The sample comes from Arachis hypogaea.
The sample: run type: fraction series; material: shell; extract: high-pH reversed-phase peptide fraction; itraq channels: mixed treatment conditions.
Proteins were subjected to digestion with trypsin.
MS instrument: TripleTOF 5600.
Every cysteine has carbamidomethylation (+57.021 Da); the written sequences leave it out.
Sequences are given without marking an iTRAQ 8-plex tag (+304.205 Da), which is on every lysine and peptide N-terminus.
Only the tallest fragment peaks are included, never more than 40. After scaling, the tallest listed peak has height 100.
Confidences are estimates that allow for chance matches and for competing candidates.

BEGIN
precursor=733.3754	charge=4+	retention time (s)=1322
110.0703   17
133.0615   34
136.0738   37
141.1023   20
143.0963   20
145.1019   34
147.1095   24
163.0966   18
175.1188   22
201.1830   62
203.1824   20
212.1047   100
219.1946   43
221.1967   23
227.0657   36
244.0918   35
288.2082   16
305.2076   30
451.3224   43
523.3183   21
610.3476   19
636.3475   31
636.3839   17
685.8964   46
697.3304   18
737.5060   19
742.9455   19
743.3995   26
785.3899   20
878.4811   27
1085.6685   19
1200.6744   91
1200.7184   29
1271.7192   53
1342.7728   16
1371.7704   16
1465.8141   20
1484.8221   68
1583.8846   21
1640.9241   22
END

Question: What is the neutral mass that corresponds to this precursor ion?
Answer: Neutral mass = 4 × (m/z − 1.00728) = 2929.472 Da.

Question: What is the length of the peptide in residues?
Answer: A total of 22 residues.

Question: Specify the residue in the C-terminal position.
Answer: Asparagine, i.e. N.

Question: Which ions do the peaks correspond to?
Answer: y1 at 133.0615 | y7 at 785.3899 | b1 at 737.5060 | b4 at 1085.6685 | b5 at 1200.6744 | b6 at 1271.7192 | b7++ at 685.8964 | b8 at 1484.8221 | b9 at 1583.8846 | b10 at 1640.9241 | b11++ at 878.4811 | y2-H2O at 244.0918 | Y immonium at 136.0738

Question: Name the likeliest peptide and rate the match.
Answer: KYGQDAVNVGDEGGFAPNIQEN (0.99)

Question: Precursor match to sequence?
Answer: The mass error is +2.0 ppm, as the calculated m/z is 733.3740.

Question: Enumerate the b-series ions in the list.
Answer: b1, b4, b5, b6, b7, b8, b9, b10 and b11.